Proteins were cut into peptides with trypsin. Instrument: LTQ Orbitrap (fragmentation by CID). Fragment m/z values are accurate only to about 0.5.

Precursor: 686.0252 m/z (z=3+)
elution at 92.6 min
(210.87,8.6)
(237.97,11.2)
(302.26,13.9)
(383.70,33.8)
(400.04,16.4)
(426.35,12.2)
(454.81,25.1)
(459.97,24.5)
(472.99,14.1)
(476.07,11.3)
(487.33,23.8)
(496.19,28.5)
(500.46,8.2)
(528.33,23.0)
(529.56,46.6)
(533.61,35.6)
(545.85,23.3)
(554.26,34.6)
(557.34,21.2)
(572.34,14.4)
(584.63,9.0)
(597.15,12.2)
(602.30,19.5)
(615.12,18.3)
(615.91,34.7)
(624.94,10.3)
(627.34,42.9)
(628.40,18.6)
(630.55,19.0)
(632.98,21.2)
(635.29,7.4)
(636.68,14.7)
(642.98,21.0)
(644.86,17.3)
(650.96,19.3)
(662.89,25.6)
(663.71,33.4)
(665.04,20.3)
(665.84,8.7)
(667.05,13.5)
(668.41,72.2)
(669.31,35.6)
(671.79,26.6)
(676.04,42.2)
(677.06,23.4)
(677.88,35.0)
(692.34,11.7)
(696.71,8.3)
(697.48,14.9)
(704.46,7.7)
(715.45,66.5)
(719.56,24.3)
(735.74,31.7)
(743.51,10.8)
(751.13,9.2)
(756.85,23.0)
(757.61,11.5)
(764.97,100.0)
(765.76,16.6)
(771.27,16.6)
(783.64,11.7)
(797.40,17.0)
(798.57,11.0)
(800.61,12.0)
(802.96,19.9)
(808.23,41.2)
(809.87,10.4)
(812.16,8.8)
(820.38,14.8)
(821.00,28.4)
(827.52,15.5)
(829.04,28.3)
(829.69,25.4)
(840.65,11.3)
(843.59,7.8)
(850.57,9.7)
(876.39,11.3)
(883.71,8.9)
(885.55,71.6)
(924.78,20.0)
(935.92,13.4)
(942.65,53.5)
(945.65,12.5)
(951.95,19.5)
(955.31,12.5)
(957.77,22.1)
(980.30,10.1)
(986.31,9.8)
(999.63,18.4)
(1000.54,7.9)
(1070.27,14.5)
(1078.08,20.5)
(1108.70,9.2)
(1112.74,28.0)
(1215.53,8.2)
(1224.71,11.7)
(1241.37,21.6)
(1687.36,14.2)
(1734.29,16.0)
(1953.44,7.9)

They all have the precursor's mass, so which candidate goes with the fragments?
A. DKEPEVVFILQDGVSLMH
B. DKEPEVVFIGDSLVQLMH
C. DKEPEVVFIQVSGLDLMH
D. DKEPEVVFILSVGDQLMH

B: DKEPEVVFIGDSLVQLMH.

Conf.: 99%
Fragment annotation:
y(4)+	528.33
y(5)+ +V	627.34
y(7)+ +SL	827.52
y(8)+ +D	942.65
y(9)+ +G	999.63
y(9)++	500.46
y(10)+ +I	1112.74
y(11)++ +F	630.55
b(7)+	797.40
b(8)++ +F	472.99
b(9)++ +I	529.56
b(13)++	715.45
b(14)++ +V	764.97
b(15)++ +Q	829.04
b(16)++ +L	885.55
y(5)+ M+1	628.40
b(7)+ M+1	798.57
y(9)+ M+1	1000.54